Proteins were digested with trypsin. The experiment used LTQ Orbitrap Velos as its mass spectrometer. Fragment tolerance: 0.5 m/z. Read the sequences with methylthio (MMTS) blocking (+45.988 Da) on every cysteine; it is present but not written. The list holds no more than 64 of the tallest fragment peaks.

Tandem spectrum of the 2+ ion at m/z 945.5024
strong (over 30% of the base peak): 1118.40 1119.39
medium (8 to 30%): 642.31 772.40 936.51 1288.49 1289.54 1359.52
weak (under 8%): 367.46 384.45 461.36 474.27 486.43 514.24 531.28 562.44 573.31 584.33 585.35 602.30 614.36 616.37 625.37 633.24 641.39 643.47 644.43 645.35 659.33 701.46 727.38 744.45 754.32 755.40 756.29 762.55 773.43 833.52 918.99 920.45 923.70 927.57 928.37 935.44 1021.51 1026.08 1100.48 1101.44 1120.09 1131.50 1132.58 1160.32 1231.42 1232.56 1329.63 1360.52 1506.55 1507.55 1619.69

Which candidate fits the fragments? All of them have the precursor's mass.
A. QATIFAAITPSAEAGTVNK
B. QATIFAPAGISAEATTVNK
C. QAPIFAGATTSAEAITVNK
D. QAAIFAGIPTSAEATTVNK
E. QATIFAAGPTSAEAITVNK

QAAIFAGIPTSAEATTVNK, candidate D.

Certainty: 0.99
Peak annotations: 514.24 b5-NH3; 531.28 b5; 585.35 b6-NH3; 602.30 b6; 641.39 b7-H2O; 642.31 b7-NH3; 643.47 b7-NH3 iso1; 659.33 b7; 754.32 b8-H2O; 772.40 b8; 773.43 b8 iso1; 936.51 p-H2O++; 1118.40 y11; 1119.39 y11 iso1; 1231.42 y12; 1232.56 y12 iso1; 1288.49 y13; 1289.54 y13 iso1; 1359.52 y14; 1360.52 y14 iso1; 1506.55 y15; 1507.55 y15 iso1